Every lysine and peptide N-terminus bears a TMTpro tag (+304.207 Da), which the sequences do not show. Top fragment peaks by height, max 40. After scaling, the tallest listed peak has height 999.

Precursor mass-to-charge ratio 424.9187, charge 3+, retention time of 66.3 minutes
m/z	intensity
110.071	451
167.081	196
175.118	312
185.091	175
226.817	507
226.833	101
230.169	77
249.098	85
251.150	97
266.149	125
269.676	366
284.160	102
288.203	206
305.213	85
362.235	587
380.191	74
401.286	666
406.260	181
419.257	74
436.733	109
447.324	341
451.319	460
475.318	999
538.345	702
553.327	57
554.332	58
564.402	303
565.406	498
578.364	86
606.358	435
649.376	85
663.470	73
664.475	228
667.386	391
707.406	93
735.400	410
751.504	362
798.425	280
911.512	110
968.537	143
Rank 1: GLMEHLLR, probability 0.99
Mods: only the fixed ones | Formula: C50[13C]7H98N14[15N]2O14S | Theoretical neutral mass: 1271.7345 Da | Share of listed intensity explained: 64% | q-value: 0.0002 | Source protein: Putative peptide N-acetyltransferase (Bd1544, Q6MMS9) | Residues: 84-91 | Taxon: Bdellovibrio bacteriovorus | Neutral mass: 1271.734 Da
Ions assigned: 475.32 is b2; 538.35 is y4; 401.29 is y3; 362.24 is b1; 110.07 is imm(H); 606.36 is b3; 735.40 is b4; 667.39 is y5; 269.68 is y4^2; 447.32 is a2; 175.12 is y1; 798.43 is y6; 288.20 is y2; 911.51 is y7; 436.73 is b5^2; 251.15 is HL internal; 707.41 is a4; 578.36 is a3; 305.21 is whole tag; 649.38 is y5-H2O; 380.19 is EHL internal

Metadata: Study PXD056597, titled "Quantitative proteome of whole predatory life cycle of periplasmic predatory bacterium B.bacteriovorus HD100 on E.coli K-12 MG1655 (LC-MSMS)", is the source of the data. Sample from Bdellovibrio bacteriovorus HD100. Sample details: strain: HD100 and K-12 MG1655; material: cell pellet; genotype: wild type; medium: Ca/HEPES buffer. Protein cleavage by trypsin. These spectra were measured on Orbitrap Fusion Lumos.